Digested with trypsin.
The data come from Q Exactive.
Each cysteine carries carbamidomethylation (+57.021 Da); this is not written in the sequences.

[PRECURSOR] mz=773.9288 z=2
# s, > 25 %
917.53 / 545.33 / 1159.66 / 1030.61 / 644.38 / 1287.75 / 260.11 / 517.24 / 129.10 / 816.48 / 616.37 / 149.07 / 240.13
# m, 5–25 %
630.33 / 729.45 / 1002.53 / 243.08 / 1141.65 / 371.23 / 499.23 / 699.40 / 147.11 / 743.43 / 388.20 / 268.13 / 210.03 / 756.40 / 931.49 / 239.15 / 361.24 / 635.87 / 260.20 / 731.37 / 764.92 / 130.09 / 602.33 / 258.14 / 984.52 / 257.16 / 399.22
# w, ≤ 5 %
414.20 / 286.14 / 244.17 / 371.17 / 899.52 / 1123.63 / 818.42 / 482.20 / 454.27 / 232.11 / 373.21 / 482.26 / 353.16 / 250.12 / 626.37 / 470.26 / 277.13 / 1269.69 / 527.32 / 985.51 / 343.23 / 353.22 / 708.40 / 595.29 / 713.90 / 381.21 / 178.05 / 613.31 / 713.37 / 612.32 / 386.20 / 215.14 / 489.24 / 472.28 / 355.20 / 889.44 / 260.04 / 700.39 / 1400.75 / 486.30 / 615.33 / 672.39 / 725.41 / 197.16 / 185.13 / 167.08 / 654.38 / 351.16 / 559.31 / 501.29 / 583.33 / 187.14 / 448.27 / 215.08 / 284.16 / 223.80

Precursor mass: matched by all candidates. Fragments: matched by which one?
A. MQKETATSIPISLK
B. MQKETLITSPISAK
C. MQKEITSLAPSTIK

Option C, MQKEITSLAPSTIK.

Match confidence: 0.99
Annotation: 129.10 y1-H2O, 130.09 y1-NH3, 147.11 y1, 185.13 internal-LA, 187.14 internal-IT-CO, 215.14 internal-IT, 232.11 a2, 240.13 internal-KE-H2O, 243.08 b2-NH3, 257.16 internal-QK, 258.14 internal-KE, 260.11 b2, 260.20 y2, 268.13 internal-PST-H2O, 286.14 internal-PST, 343.23 y3-H2O, 353.22 internal-KEI-H2O, 361.24 y3, 371.17 b3-NH3, 371.23 internal-KEI, 373.21 internal-TSLA, 386.20 internal-QKE, 388.20 b3, 399.22 internal-PSTI, 448.27 y4, 472.28 internal-KEIT, 499.23 b4-H2O, 517.24 b4, 527.32 y5-H2O, 545.33 y5, 602.33 a5, 612.32 b5-H2O, 613.31 b5-NH3, 616.37 y6, 630.33 b5, 635.87 y12-NH3(2+), 644.38 y12(2+), 699.40 y13-H2O(2+), 708.40 y13(2+), 713.37 b6-H2O, 729.45 y7, 731.37 b6, 764.92 p-H2O(2+), 816.48 y8, 899.52 y9-H2O, 917.53 y9, 931.49 b8, 984.52 b9-H2O, 985.51 b9-NH3, 1002.53 b9, 1030.61 y10, 1141.65 y11-H2O, 1159.66 y11, 1287.75 y12, 1400.75 b13